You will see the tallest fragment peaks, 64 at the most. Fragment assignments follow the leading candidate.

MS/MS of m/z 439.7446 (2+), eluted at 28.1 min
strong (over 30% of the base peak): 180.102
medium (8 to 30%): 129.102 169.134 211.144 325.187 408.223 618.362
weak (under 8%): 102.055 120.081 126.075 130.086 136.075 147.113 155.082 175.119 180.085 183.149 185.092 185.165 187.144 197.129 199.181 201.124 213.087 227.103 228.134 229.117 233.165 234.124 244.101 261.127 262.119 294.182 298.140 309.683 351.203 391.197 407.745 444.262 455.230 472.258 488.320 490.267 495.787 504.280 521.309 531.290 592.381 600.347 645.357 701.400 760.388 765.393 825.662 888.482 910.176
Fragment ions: immonium F 120.081; y1-H2O 129.102; y1-NH3 130.086; y1 147.113; b2-CH4SO 197.129; b2 261.127; y2 294.182; y5++ 309.683; PLN internal 325.187; y3-NH3 391.197; parent-CH4SO++ 407.745; y3 408.223; PLNF internal 472.258; y4-NH3 504.280; y4 521.309; y5 618.362; y6-CH4SO 701.400; y6 765.393
Putative IDs:
#1 LM[+15.9949]PLNFK (secure, 99%)
PTMs: oxidation on M2
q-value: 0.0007
Observed mass: 877.475 Da

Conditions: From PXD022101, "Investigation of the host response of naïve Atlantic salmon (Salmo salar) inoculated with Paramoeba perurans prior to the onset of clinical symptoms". Organism: Salmo salar. The sample: material: blood serum. Protein digestion was performed with trypsin. Tandem mass spectra were obtained on Q Exactive by means of HCD fragmentation.